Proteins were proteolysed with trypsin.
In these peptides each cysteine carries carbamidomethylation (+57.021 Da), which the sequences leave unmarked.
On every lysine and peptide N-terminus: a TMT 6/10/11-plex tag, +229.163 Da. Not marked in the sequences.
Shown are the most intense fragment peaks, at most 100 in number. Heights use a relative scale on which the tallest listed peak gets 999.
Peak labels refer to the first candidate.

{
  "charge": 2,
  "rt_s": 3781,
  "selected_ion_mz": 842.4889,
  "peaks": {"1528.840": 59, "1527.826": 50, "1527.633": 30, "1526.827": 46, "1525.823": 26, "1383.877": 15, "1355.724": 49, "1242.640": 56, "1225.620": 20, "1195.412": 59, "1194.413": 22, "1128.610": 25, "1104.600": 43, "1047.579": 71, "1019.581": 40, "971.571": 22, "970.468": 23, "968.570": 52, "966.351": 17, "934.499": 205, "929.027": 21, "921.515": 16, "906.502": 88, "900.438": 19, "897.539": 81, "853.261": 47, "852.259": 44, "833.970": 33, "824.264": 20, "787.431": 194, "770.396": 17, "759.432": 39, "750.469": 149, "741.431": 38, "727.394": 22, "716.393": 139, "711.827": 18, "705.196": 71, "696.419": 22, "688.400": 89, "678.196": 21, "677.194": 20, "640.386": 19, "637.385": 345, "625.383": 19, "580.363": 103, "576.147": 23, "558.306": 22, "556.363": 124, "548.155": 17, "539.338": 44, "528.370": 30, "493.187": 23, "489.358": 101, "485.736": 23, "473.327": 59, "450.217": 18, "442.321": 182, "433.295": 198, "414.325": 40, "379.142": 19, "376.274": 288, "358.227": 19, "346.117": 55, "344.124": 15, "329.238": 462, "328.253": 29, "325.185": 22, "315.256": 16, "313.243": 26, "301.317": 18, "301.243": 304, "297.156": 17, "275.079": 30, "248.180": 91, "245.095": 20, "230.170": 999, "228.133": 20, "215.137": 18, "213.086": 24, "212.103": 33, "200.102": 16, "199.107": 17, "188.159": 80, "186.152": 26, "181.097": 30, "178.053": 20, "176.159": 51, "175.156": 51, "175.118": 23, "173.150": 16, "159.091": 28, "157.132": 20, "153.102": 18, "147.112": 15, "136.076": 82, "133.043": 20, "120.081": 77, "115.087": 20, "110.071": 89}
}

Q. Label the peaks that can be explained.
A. y1 +K = 376.27 | y2 +G = 433.30 | y3 +F = 580.36 | y4 +G = 637.39 | y5 +I = 750.47 | y6 +F = 897.54 | y7 +A = 968.57 | y8 +C = 1128.61 | y9 +N = 1242.64 | y10 +I = 1355.72 | b1 +V = 329.24 | b2 +I = 442.32 | b3 +N = 556.36 | b4 +C = 716.39 | b5 +A = 787.43 | b6 +F = 934.50 | b7 +I = 1047.58 | b8 +G = 1104.60 | y9-NH3 = 1225.62 | b3-NH3 = 539.34 | a1 = 301.24 | a2 = 414.33 | a3 = 528.37 | a4 = 688.40 | a5 = 759.43 | a6 = 906.50 | a7 = 1019.58 | parent-NH3++ = 833.97 | int(IN) = 228.13 | int(NC) = 275.08 | int(NCA) = 346.12 | int(CAF) = 379.14 | int(NCAF) = 493.19 | immonium F = 120.08 | immonium C(cam) = 133.04 | whole tag = 230.17

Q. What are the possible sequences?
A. VINCAFIGFGK
Assignment confidence: secure

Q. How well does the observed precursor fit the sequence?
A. The m/z calculates to 842.4865, so the error is +2.9 ppm.

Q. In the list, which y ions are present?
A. y1, y2, y3, y4, y5, y6, y7, y8, y9 and y10.